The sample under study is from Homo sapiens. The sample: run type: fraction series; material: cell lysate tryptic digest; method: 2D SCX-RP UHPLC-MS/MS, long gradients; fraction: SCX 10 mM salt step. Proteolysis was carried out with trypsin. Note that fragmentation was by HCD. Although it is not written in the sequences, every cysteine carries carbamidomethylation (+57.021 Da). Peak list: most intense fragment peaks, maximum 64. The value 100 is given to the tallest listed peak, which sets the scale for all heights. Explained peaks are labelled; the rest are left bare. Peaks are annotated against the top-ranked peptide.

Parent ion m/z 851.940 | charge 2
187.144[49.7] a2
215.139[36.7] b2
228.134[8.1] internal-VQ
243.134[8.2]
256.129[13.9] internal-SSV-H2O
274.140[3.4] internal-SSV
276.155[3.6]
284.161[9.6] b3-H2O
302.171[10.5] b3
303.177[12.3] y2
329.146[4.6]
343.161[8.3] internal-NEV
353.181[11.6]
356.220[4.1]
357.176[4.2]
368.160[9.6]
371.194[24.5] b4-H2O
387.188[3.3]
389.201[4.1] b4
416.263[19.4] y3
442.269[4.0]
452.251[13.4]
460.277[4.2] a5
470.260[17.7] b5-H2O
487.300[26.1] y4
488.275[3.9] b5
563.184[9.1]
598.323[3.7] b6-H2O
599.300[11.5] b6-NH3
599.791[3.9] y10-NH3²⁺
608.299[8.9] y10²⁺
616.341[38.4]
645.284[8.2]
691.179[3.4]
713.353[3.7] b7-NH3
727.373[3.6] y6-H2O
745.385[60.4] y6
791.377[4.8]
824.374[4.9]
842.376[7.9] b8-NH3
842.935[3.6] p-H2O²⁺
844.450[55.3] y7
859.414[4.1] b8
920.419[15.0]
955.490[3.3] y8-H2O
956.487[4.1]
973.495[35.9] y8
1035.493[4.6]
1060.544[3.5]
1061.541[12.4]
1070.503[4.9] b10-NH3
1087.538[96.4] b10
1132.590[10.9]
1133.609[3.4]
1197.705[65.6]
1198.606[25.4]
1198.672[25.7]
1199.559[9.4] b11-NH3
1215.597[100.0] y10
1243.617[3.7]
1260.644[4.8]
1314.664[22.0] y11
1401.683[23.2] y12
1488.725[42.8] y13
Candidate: TLSSVQNEVQ[+0.9840]EALQR
Certainty: 99%
Chemical formula: C70H119N21O28 | Taxon: Homo sapiens | Residues the ladder does not order: T1-L2, Q6-N7, Q14-R15